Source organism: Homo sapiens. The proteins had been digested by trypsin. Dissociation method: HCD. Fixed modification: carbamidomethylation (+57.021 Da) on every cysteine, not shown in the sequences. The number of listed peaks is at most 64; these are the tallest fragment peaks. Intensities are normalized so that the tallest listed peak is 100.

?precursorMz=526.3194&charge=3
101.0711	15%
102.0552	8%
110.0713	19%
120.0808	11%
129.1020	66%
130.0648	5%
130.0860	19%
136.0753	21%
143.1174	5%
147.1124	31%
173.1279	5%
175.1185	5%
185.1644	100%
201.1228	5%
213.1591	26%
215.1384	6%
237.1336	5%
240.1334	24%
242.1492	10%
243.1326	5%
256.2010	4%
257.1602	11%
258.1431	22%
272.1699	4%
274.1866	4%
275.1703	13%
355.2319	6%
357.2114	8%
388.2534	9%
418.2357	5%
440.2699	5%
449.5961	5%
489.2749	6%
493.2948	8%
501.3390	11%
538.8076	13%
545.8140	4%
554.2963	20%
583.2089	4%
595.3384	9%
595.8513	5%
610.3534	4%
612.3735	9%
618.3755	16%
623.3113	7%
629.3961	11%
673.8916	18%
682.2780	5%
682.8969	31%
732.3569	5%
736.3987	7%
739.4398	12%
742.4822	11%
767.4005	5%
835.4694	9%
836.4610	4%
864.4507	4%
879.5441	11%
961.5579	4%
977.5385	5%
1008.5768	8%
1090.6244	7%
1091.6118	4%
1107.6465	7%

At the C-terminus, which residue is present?
It is lysine (K).

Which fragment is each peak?
y1: 147.1124
y2: 275.1703
y3: 388.2534
y4: 501.3390
y5: 629.3961
y6: 742.4822
y7: 879.5441
y7++: 440.2699
y8: 1008.5768
y9: 1107.6465
y10++: 618.3755
y11++: 682.8969
y12++: 739.4398
y12+++: 493.2948
b2: 213.1591
b7: 835.4694
b7++: 418.2357
b9++: 538.8076
y1-H2O: 129.1020
y1-NH3: 130.0860
y2-H2O: 257.1602
y2-NH3: 258.1431
y5-NH3: 612.3735
y9-NH3: 1090.6244
y9-NH3++: 545.8140
y11-H2O++: 673.8916
a2: 185.1644
internal IE-CO: 215.1384
internal IQ: 242.1492
internal IE: 243.1326
internal IQL: 355.2319
internal EKV: 357.2114
immonium Q: 101.0711
immonium E: 102.0552
immonium H: 110.0713

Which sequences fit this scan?
VIEKVQ[Deamidated]HIQLLQK
P(correct): 99%